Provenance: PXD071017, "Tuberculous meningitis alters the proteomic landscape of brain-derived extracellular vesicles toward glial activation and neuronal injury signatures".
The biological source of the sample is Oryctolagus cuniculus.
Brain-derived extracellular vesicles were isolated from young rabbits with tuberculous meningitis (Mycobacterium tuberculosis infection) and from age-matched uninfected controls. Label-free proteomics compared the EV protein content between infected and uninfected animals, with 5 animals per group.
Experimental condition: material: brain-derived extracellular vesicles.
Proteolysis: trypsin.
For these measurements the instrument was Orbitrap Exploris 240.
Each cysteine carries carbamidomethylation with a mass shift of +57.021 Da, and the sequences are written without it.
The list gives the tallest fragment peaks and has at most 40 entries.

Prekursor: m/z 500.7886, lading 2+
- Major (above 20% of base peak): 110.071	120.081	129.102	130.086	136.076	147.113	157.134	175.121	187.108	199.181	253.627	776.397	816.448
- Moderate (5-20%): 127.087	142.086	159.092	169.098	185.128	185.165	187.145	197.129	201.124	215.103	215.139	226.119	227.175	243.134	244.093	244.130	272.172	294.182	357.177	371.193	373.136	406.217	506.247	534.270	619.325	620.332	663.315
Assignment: AIENELLAK (probable)
Modified residues: none; Formula: C44H77N11O15; Precursor mass error: +2.6 ppm; Intensity explained: 33%; Bond coverage: 2 of 8; Protein's organism: Oryctolagus cuniculus
Identified fragments: 129.10 y1-H2O | 130.09 y1-NH3 | 147.11 y1 | 157.13 a2 | 185.13 b2 | 201.12 y2-NH3 | 357.18 IEN internal | 373.14 ENE internal | 816.45 y7